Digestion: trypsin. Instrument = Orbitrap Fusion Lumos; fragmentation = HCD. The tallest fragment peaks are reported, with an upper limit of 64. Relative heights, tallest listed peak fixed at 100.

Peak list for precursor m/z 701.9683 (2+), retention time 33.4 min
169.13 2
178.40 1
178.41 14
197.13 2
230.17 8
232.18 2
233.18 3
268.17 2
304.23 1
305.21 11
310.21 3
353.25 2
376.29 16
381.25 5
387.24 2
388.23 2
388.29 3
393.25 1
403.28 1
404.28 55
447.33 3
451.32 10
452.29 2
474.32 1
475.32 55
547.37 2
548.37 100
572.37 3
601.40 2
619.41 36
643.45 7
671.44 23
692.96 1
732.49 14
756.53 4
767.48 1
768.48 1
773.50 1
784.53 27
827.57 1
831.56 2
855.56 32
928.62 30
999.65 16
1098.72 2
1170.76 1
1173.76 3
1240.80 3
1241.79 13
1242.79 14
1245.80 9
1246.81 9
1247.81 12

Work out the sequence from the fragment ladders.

Taking the precursor at m/z 701.9683 with its charge of 2+, we get a neutral mass of 1401.922 Da.

Reading from the C-terminal end, the y series starts at water plus a proton (19.018):
y1 451.32: +432.30 = K(+304.21)
y2 548.37: +97.05 = P
y3 619.41: +71.04 = A
y4 732.49: +113.08 = L/I
y5 831.56: +99.07 = V
y6 928.62: +97.06 = P
y7 999.65: +71.03 = A
Going from the last y ion to the whole peptide (MH+): 403.28 = V with the terminal +304.21

Take a proton (1.007) as the start and read the b series from the N-terminus:
b1 404.28: +403.27 = V with the terminal +304.21
b2 475.32: +71.04 = A
b3 572.37: +97.05 = P
b4 671.44: +99.07 = V
b5 784.53: +113.09 = L/I
b6 855.56: +71.03 = A
Last b -> MH+ - H2O (whole peptide): 529.36 = a gap that could be K(+304.21) + P

[+304.2071]-VAPVIAPK[+304.2071] matches; calculated mass 1401.920 Da. The mass differences alone cannot distinguish L from I.

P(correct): 0.99
Marked peaks:
- y1, 451.32
- y2, 548.37
- y3, 619.41
- y4, 732.49
- y5, 831.56
- y6, 928.62
- y7, 999.65
- b1, 404.28
- b2, 475.32
- b3, 572.37
- b4, 671.44
- b5, 784.53
- b6, 855.56
- y3-H2O, 601.40
- a1, 376.29
- a2, 447.33
- a4, 643.45
- a5, 756.53
- a6, 827.57
- precursor-H2O++, 692.96
- int(PV-CO), 169.13
- int(PV), 197.13
- int(APV), 268.17
- int(PVI), 310.21
- int(APVI), 381.25
- whole tag, 305.21